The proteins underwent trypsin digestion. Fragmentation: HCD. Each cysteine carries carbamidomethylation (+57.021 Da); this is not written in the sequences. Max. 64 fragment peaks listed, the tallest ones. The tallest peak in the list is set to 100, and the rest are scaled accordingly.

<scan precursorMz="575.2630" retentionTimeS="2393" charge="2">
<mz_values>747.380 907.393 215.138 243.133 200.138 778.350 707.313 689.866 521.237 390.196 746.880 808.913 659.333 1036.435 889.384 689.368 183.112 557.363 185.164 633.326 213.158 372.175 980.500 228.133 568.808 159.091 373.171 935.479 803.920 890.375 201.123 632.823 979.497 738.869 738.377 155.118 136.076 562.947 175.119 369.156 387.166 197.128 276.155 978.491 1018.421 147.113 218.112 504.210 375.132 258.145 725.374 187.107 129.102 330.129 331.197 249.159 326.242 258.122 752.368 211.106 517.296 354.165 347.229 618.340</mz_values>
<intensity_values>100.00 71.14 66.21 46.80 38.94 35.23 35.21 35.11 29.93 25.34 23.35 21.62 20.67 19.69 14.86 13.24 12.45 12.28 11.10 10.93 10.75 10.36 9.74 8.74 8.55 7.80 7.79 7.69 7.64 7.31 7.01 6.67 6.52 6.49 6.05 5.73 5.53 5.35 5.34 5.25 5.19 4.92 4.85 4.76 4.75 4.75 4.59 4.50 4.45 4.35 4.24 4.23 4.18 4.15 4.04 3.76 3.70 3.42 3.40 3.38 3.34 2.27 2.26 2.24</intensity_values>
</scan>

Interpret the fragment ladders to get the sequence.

A neutral mass of 1148.511 Da follows from the precursor at m/z 575.2630 with charge 2+.

y ladder as read from the C-terminus, with water plus a proton (19.018) as the base:
y1 147.113: +128.095 = K
y2 276.155: +129.042 = E
y3 390.196: +114.041 = N
y4 521.237: +131.041 = M
y5 707.313: +186.076 = W
y6 778.350: +71.037 = A
y7 907.393: +129.043 = maybe E
y8 1036.435: +129.042 = E
From the last y ion to the intact peptide (MH+): 113.08 = L/I

b-ion ladder, read starting at the N-terminus, from a single proton (1.007):
b2 243.133: +242.126 = a mass that would fit E + L/I, or K + N
b3 372.175: +129.042 = maybe E

Together the steps give LE(129.042 Da)AWMNEK, with each open stretch written as its mass. Mass does not tell L from I, so L stands for either.

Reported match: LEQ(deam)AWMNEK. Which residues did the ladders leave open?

129.042: Q(deam), 129.043 by calculation
Peptide mass: 1148.517 Da (calculated).

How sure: 99%
Fragment assignments: 147.113 (y1 +K) | 276.155 (y2 +E) | 390.196 (y3 +N) | 521.237 (y4 +M) | 707.313 (y5 +W) | 354.165 (y5++) | 778.350 (y6 +A) | 907.393 (y7 +Q(deam)) | 1036.435 (y8 +E) | 243.133 (b2 +LE) | 372.175 (b3 +Q(deam)) | 129.102 (y1-H2O) | 258.145 (y2-H2O) | 373.171 (y3-NH3) | 504.210 (y4-NH3) | 889.384 (y7-H2O) | 890.375 (y7-NH3) | 1018.421 (y8-H2O) | 215.138 (a2) | 258.122 (AW internal) | 330.129 (EQ(deam)A internal) | 375.132 (MNE internal) | 387.166 (Q(deam)AW internal) | 159.091 (imm(W))